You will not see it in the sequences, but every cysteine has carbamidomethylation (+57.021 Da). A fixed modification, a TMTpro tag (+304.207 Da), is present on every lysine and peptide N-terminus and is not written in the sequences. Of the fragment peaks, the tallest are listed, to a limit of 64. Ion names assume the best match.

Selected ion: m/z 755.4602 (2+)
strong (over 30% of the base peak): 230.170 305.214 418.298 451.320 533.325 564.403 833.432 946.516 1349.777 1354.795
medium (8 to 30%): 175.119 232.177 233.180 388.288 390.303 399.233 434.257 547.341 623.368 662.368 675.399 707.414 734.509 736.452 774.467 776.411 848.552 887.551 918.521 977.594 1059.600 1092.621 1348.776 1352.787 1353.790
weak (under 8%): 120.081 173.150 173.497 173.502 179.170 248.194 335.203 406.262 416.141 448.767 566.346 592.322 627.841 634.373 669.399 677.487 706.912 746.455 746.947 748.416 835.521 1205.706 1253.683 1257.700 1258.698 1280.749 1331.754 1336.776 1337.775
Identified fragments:
| m/z | ion |
|---|---|
| 451.320 | y1 |
| 305.214 | cleaved tag |
| 946.516 | b6 |
| 533.325 | b2 |
| 418.298 | b1 |
| 564.403 | y2 |
| 833.432 | b5 |
| 1059.600 | b7 |
| 390.303 | a1 |
| 918.521 | a6 |
| 776.411 | b4 |
| 662.368 | b3 |
| 734.509 | y4 |
| 1092.621 | y7 |
| 977.594 | y6 |
| 848.552 | y5 |
| 677.487 | y3 |
| 746.455 | precursor-H2O^2 |
| 746.947 | precursor-NH3^2 |
| 634.373 | a3 |
| 416.141 | DENG internal |
| 748.416 | a4 |
Best candidate: IDENGLIK
Reliability: 0.99
Formula: C55[13C]14H118N12[15N]4O20 | Calculated mass: 1508.9059 Da | Matched intensity: 51% | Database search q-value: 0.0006 | Organism: Rattus norvegicus

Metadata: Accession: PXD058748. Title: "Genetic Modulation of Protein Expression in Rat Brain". Sample organism: Rattus norvegicus. The proteins had been digested by trypsin. Spectra from Orbitrap Fusion, fragmentation method HCD.